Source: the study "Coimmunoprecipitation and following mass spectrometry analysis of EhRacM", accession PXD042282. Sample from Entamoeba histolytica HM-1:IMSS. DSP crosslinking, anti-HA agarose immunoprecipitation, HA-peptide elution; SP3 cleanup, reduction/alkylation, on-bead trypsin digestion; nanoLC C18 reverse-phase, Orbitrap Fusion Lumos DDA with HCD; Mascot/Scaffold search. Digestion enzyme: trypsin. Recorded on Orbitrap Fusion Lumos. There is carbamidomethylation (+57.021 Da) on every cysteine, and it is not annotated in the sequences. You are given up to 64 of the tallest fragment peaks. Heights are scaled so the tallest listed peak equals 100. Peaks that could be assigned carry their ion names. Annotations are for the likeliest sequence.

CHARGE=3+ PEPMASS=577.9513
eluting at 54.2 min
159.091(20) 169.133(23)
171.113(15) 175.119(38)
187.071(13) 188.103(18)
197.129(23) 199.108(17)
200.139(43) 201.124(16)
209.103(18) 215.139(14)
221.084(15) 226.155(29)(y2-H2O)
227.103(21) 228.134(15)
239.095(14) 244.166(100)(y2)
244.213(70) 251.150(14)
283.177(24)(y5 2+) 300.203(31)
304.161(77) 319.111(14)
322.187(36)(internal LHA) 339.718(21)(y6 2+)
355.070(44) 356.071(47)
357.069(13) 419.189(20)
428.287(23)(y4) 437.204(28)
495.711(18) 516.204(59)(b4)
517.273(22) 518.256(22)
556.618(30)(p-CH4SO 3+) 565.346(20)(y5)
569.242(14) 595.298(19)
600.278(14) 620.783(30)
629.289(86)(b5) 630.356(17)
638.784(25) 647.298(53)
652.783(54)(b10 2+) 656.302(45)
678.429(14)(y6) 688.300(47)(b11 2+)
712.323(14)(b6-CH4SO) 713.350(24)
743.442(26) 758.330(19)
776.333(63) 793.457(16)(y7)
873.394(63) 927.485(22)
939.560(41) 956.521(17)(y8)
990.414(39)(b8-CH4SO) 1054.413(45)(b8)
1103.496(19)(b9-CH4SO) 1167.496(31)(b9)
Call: ERDDLM[Oxidation]YDLHALPK (confidence 0.99)
PTMs: oxidation on M6; Backbone bonds with an ion: 9 of 13; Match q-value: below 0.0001